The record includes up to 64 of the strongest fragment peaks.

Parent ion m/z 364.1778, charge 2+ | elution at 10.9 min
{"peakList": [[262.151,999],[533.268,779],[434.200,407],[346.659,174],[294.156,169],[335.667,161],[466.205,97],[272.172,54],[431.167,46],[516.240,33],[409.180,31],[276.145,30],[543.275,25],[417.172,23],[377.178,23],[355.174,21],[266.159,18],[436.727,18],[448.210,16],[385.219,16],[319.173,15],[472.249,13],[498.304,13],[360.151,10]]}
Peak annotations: 262.151 is y2 +SR, 377.178 is y3 +D, 434.200 is y4 +G, 533.268 is y5 +V, 335.667 is y6++ +H, 294.156 is b3 +GHV, 466.205 is b5 +GD, 360.151 is y3-NH3, 417.172 is y4-NH3, 516.240 is y5-NH3, 276.145 is b3-H2O, 266.159 is a3, 355.174 is precursor-H2O++, 409.180 is HVGD internal
Proposed peptide: GHVGDSR
Estimated probability: 99%
Modifications: none; Formula: C28H46N12O11; Theoretical neutral mass: 726.3409 Da; Precursor mass error: +0.2 ppm; Explained intensity: 88%; Bonds covered: 5 of 6; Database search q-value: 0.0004; Termini: one end was not made by the enzyme; Order not shown by the fragments: S6-R7

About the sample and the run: Taxon: Myxococcus xanthus DK 1622. The sample: strain: DK1622 background; material: cells. Protease for the digest: trypsin. Spectra were recorded on Orbitrap Exploris 480 using HCD fragmentation.